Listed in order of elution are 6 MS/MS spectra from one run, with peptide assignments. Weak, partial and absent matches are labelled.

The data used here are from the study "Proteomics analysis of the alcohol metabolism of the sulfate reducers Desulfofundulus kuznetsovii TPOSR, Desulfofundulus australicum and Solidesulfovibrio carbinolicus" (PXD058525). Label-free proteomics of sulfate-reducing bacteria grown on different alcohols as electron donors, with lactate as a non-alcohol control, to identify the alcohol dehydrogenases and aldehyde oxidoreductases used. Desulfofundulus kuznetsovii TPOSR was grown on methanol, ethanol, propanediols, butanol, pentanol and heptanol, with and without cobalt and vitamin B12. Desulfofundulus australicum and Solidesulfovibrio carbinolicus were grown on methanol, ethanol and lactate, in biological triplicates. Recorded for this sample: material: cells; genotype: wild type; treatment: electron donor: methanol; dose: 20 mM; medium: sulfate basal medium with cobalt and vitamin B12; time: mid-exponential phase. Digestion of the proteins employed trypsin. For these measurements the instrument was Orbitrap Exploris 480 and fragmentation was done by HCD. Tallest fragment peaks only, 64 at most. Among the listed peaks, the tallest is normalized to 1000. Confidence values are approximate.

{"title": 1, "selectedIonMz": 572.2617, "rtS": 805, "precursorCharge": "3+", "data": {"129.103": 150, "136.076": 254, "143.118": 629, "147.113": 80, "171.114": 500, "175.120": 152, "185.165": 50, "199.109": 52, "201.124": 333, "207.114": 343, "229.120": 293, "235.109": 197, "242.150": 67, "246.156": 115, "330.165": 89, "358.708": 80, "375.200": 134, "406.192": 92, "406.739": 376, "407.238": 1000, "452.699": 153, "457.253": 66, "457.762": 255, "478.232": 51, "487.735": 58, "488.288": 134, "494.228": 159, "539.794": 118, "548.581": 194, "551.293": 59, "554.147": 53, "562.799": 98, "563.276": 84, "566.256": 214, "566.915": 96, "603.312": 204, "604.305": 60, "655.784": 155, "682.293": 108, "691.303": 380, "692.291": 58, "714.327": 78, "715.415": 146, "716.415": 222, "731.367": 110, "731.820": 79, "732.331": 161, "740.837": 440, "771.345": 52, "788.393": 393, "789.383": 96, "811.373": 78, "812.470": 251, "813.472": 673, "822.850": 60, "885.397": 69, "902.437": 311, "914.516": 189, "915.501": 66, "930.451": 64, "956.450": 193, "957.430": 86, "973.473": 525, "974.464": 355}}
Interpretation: AYVAGEFKPGGGSHSGR + a calcium ion in place of two protons (+37.947 Da) (site open)
Posterior probability: 40%
Fragment annotation: y15++ 740.837 | y14++ 691.303 | a2 207.114 | immonium Y 136.076 | parent-H2O+++ 566.256 | b2 235.109 | y16+++ 548.581 | y15-NH3++ 732.331 | y15+++ 494.228 | y13++ 655.784 | b8++ 452.699 | y1 175.120 | y14-H2O++ 682.293 | y9++ 406.192 | y8 714.327

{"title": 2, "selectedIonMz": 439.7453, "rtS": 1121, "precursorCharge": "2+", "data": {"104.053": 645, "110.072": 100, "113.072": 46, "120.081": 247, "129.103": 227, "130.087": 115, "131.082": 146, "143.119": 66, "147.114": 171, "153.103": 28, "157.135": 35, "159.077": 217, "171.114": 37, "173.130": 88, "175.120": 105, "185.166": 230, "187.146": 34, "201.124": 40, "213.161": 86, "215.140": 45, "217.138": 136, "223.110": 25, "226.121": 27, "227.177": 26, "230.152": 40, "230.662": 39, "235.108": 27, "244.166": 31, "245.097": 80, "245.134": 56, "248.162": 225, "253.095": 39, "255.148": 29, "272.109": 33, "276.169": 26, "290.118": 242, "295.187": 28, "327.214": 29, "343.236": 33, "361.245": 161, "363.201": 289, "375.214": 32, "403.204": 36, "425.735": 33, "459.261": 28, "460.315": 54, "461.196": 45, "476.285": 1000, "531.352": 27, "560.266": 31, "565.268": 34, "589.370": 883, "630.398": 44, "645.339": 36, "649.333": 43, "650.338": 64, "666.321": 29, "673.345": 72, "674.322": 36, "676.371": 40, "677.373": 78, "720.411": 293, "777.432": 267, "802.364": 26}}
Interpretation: TGMILSTR
Posterior probability: 99%
Modifications: none
Elemental formula: C36H67N11O12S
Calculated mass: 877.4691 Da
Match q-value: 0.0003
Order taken from the database: none
Fragment annotation: y4 476.285 | y5 589.370 | immonium M 104.053 | y6 720.411 | y3 363.201 | y7 777.432 | b3 290.118 | b2 159.077 | a2 131.082 | int(MI-CO) 217.138 | y1 175.120 | int(LS-CO) 173.130 | int(MI) 245.134 | int(LS) 201.124 | b4 403.204 | b3-H2O 272.109 | y5++ 295.187 | y4-NH3 459.261 | y2 276.169 | int(IL) 227.177

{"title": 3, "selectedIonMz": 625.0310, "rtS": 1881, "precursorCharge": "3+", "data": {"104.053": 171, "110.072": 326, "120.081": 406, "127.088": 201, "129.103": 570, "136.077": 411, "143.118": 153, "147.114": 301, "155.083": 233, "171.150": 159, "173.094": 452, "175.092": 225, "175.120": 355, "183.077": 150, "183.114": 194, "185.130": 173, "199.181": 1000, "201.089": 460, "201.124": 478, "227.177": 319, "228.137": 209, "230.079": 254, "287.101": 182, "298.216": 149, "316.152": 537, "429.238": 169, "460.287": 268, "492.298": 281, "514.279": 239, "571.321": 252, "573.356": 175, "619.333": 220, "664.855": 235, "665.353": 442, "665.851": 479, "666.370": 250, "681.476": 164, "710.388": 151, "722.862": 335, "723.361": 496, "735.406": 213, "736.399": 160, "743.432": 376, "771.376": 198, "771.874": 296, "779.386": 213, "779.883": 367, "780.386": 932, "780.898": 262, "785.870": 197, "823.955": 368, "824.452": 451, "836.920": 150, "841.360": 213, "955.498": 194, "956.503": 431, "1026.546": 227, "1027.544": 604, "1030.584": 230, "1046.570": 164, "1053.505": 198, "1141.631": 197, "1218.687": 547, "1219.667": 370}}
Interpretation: IISDLLSTN[Deamidated]TQLIANKK
Posterior probability: 50%
Alternatives: IISDLLSTNTQ[Deamidated]LIANKK (20%); IISDLLSTNTQLIAN[Deamidated]KK (5%)
Same sequence; the site is what is uncertain.
Fragment annotation for the first candidate: a2 199.181 | y1-H2O 129.103 | y11 1218.687 | y15++ isotope 824.452 | y15++ 823.955 | b2 227.177 | y1 147.114 | y4 460.287 | y12++ 666.370 | y9 1030.584 | b4 429.238

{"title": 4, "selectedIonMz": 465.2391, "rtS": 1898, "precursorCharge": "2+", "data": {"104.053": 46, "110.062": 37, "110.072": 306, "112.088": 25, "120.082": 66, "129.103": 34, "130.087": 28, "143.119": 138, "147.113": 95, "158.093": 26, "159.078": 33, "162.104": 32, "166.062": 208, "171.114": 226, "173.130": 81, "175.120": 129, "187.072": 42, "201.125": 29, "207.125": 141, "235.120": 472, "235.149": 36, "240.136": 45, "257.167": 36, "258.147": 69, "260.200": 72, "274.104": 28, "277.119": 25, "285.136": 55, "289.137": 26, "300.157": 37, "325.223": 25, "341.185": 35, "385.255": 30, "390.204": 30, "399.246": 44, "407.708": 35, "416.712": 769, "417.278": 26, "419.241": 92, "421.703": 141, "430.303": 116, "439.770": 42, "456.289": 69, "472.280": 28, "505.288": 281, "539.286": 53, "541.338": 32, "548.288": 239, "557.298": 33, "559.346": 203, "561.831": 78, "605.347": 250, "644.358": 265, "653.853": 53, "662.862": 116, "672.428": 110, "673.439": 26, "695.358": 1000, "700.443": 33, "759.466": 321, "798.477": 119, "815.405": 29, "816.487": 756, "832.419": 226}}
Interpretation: PHFELMR
Posterior probability: 98%
Modifications: none
Elemental formula: C42H64N12O10S
Calculated mass: 928.4589 Da
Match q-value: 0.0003
Order taken from the database: L5-M6
Fragment annotation: y5 695.358 | y6++ 416.712 | b2 235.120 | immonium H 110.072 | y4 548.288 | y6 832.419 | a2 207.125 | y1 175.120 | y3 419.241 | immonium F 120.082 | int(HF) 285.136 | immonium M 104.053 | y6-H2O++ 407.708 | int(FEL) 390.204 | y1-NH3 158.093 | y2-NH3 289.137 | immonium R-NH3 112.088 | int(FE) 277.119

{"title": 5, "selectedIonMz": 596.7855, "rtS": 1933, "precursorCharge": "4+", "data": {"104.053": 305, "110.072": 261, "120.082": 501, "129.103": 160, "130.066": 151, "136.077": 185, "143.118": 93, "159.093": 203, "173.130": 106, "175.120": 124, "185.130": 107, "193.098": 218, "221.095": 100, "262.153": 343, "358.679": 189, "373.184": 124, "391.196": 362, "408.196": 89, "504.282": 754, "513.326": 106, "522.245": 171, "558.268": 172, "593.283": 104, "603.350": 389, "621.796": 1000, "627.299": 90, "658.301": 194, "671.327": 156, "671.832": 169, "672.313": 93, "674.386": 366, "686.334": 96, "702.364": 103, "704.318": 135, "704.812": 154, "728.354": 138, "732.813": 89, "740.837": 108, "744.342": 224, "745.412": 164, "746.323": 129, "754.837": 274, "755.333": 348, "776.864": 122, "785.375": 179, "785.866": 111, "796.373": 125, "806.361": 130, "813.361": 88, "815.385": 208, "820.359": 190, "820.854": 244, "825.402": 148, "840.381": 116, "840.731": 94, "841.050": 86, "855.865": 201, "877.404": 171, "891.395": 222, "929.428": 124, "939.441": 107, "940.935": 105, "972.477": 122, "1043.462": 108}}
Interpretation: TGRNEWANNVGGETMAAVIESR + a sodium ion in place of a proton (+21.982 Da) (site open)
Posterior probability: 90%
Fragment annotation: y12++ 621.796 | y4 504.282 | y5 603.350 | y6 674.386 | y3 391.196 | b14++ isotope 755.333 | y2 262.153 | immonium M 104.053 | b14++ 754.837 | b15++ isotope 820.854 | b6 744.342 | b17++ 891.395 | b7 815.385 | immonium W 159.093 | b16++ 855.865 | b15++ 820.359 | y15++ 785.375 | b5 558.268 | b9++ 522.245 | y13++ isotope 671.832 | y7 745.412 | y13++ 671.327 | y14++ 728.354 | b13++ 704.318 | b14-NH3++ 746.323 | b8 929.428 | y3-H2O 373.184 | y1 175.120 | y15-NH3++ 776.864 | b9 1043.462 | b18++ 940.935 | y11++ 593.283 | b7++ 408.196

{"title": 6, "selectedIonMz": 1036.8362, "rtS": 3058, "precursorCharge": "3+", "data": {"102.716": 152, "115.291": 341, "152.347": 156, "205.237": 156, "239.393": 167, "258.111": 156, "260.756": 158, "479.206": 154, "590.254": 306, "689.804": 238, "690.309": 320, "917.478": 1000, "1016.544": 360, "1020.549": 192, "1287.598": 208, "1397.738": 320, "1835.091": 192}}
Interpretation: NPENYFADVEQAAFNPANVVPGIGFSPDK with an M+1 precursor
Posterior probability: 55%
Fragment annotation: y9 917.478 | y10 1016.544 | y14 1397.738